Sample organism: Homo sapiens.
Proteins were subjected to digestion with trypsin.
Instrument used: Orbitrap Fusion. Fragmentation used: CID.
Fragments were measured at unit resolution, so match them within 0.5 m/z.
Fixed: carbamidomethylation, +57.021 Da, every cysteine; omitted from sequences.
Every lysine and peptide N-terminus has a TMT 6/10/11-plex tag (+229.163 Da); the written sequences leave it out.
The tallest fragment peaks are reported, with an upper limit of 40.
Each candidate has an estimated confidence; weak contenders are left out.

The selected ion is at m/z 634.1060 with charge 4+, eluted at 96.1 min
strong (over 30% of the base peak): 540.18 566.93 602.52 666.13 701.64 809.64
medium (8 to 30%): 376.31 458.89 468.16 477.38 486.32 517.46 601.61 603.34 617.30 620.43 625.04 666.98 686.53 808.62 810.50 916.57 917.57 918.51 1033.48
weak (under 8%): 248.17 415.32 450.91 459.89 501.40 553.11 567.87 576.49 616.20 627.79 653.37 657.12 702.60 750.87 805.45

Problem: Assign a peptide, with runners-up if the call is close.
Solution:
* EEETSIDVAGKPNEVTK [99%]

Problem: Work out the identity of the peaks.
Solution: 376.31 is y1; 458.89 is y6++; 468.16 is y9+++; 477.38 is y2; 517.46 is b7++; 566.93 is b8++; 576.49 is y3; 602.52 is b9++; 617.30 is b3; 657.12 is y8-H2O++; 666.13 is y8++; 701.64 is y9++; 750.87 is y10++; 805.45 is b5; 808.62 is y11++; 809.64 is b11++; 916.57 is y6; 917.57 is y6 M+1; 1033.48 is b7